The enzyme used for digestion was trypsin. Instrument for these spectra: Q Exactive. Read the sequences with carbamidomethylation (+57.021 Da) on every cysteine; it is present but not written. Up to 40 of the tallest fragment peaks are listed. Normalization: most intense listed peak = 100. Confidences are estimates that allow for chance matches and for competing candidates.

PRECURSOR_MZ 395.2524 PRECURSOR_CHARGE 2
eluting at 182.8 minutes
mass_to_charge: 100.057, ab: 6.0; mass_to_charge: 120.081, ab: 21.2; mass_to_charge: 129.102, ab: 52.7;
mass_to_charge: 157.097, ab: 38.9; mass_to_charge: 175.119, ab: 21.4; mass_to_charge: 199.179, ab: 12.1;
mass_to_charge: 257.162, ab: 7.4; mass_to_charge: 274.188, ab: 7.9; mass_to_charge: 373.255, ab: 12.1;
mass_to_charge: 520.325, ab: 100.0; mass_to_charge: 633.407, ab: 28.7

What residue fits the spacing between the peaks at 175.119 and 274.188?
Here the gap is 99.069, a match for valine (V) with its residue mass of 99.068.

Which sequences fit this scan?
VGLFVVR [0.99]

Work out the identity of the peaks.
120.081: imm(F), 129.102: a2+, 157.097: b2+, 175.119: y1+, 257.162: y2-NH3+, 274.188: y2+, 373.255: y3+, 520.325: y4+, 633.407: y5+

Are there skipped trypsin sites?
None present.